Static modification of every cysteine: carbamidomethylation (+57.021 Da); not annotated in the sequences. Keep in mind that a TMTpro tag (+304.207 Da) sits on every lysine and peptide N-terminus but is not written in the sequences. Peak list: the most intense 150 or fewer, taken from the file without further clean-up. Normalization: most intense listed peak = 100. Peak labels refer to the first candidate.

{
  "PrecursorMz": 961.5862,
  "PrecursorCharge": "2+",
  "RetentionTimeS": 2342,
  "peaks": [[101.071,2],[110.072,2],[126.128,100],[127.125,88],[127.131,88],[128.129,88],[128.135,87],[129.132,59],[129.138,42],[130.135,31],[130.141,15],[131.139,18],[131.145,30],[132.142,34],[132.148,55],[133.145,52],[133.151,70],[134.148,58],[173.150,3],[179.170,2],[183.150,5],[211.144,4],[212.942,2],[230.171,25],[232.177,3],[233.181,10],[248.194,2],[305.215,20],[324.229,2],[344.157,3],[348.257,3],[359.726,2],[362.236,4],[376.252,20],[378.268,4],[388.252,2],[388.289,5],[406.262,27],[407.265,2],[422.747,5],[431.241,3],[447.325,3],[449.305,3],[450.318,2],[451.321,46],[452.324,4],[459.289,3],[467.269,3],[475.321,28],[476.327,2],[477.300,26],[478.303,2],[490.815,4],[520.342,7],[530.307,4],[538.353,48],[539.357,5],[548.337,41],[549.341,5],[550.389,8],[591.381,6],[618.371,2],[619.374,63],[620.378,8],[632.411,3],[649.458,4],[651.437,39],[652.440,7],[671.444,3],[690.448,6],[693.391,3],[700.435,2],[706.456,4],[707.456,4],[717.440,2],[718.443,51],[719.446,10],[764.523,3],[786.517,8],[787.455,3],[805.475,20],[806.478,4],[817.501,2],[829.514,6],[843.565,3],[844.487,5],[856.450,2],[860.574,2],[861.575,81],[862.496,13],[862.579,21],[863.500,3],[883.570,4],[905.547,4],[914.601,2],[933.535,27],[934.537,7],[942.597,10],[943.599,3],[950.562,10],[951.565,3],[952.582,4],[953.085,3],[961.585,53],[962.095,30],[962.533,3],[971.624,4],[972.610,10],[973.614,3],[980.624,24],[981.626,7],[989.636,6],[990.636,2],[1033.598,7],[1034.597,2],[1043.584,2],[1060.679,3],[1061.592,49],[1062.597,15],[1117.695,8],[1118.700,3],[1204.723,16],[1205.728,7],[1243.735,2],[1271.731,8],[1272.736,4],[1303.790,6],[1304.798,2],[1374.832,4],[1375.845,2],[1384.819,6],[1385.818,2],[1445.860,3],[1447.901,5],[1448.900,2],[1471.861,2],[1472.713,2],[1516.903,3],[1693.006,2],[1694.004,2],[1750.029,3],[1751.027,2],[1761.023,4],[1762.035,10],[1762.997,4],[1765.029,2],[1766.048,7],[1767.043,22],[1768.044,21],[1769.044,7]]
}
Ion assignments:
- 451.32: y1 +K
- 538.35: y2 +S
- 651.44: y3 +L
- 764.52: y4 +I
- 861.58: y5 +P
- 989.64: y6 +Q
- 1060.68: y7 +A
- 1117.70: y8 +G
- 1204.72: y9 +S
- 1303.79: y10 +V
- 1374.83: y11 +A
- 1445.86: y12 +A
- 1516.90: y13 +A
- 406.26: b1 +T
- 477.30: b2 +A
- 548.34: b3 +A
- 619.37: b4 +A
- 718.44: b5 +V
- 805.48: b6 +S
- 862.50: b7 +G
- 933.54: b8 +A
- 1061.59: b9 +Q
- 1271.73: b11 +PI
- 1384.82: b12 +L
- 843.57: y5-H2O
- 971.62: y6-H2O
- 972.61: y6-NH3
- 459.29: b2-H2O
- 700.44: b5-H2O
- 844.49: b7-H2O
- 1043.58: b9-H2O
- 378.27: a1
- 449.31: a2
- 520.34: a3
- 591.38: a4
- 690.45: a5
- 1033.60: a9
- 1243.74: a11
- 952.58: precursor-H2O++
- 961.59: precursor++
- 183.15: internal-PI-CO
- 211.14: internal-PI
- 324.23: internal-PIL
- 344.16: internal-SGAQ
- 101.07: immonium Q
- 305.22: tag ion
- 126.13: tag reporter
- 127.13: tag reporter
- 127.13: tag reporter
- 128.13: tag reporter
- 128.14: tag reporter
- 129.13: tag reporter
- 129.14: tag reporter
- 130.14: tag reporter
- 130.14: tag reporter
- 131.14: tag reporter
- 131.15: tag reporter
- 132.14: tag reporter
- 132.15: tag reporter
- 133.15: tag reporter
- 133.15: tag reporter
- 134.15: tag reporter
- 407.27: b1 M+1
- 452.32: y1 M+1
- 478.30: b2 M+1
- 539.36: y2 M+1
- 549.34: b3 M+1
- 620.38: b4 M+1
- 652.44: y3 M+1
- 719.45: b5 M+1
- 806.48: b6 M+1
- 862.58: y5 M+1
- 863.50: b7 M+1
- 934.54: b8 M+1
- 953.09: precursor-H2O++ M+1
- 962.10: precursor++ M+1
- 973.61: y6-NH3 M+1
- 990.64: y6 M+1
- 1034.60: a9 M+1
- 1062.60: b9 M+1
- 1118.70: y8 M+1
- 1205.73: y9 M+1
- 1272.74: b11 M+1
- 1304.80: y10 M+1
- 1375.85: y11 M+1
- 1385.82: b12 M+1
Best match: TAAAVSGAQPILSK
Assignment confidence: 0.99
Calculated monoisotopic mass: 1921.1494 Da; Precursor mass error: +4.4 ppm; Share of listed intensity explained: 83%; From protein: Perilipin-3 (PLIN3, O60664); Protein's organism: Homo sapiens

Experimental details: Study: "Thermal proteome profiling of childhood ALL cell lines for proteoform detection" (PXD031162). Taxon: Homo sapiens. Conditions of this sample: material: cells; health: childhood B cell precursor acute lymphoblastic leukemia; extract: soluble protein after heat treatment; fraction: 56. Protein cleavage by trypsin. Acquisition: HCD on Q Exactive HF.